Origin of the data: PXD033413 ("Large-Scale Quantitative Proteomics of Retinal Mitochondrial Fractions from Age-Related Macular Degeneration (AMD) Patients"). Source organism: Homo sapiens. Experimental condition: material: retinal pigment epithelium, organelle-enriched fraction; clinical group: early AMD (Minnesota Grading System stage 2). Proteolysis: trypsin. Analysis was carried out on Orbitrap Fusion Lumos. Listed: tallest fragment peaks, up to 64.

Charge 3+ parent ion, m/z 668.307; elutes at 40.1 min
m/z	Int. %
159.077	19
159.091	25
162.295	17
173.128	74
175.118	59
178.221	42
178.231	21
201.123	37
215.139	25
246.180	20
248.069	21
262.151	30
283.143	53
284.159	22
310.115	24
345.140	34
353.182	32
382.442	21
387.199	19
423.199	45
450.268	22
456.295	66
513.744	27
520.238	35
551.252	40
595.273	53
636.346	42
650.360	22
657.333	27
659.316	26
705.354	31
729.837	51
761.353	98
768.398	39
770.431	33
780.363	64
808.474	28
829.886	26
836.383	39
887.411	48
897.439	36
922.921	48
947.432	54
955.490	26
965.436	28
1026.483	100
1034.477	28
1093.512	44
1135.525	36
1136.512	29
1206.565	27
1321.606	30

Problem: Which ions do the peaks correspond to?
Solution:
780.36,y12^2
175.12,y1
947.43,y7-H2O
595.27,y9-NH3^2
729.84,y11^2
887.41,y14^2
922.92,y15^2
1093.51,y8
836.38,y6
520.24,y4
345.14,b4
353.18,y5^2
705.35,y5
262.15,y2
1321.61,y10
965.44,y7
1206.57,y9
829.89,y13^2
159.08,b2

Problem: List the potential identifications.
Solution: GTADVTHDLQEMK[Carbamidomethyl]EESR, 90%

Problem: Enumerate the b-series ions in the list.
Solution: b2 and b4.